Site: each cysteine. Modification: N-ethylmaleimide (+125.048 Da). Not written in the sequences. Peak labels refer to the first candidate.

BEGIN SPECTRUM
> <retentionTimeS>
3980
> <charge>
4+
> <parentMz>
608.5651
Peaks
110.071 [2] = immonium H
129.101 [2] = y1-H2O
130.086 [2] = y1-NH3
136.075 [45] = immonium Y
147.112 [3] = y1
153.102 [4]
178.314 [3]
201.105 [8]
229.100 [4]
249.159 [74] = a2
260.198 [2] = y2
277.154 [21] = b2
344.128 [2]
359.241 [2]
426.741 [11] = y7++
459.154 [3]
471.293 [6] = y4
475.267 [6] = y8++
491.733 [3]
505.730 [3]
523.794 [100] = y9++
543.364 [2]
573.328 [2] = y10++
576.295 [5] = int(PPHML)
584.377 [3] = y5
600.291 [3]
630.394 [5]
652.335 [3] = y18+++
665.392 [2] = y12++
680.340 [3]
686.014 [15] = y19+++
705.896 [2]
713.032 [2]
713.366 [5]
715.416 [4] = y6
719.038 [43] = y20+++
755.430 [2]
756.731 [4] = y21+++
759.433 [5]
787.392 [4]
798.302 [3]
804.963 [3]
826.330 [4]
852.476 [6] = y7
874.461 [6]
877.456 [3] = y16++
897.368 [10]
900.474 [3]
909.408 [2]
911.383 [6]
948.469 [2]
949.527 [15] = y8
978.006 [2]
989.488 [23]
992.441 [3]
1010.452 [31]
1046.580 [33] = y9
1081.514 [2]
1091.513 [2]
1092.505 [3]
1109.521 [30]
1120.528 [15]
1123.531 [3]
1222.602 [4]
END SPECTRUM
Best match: YIVTNSHDGDALVPPHMLPNLK
P(correct): 0.99
Neutral mass: 2430.231 Da

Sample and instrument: Species listed for the study: Yarrowia lipolytica and Rhodotorula toruloides. The sample: strain: IFO0880; material: cells; method: label-free data-dependent acquisition, Orbitrap Fusion Lumos. The digestion used trypsin. The experiment used HCD for fragmentation.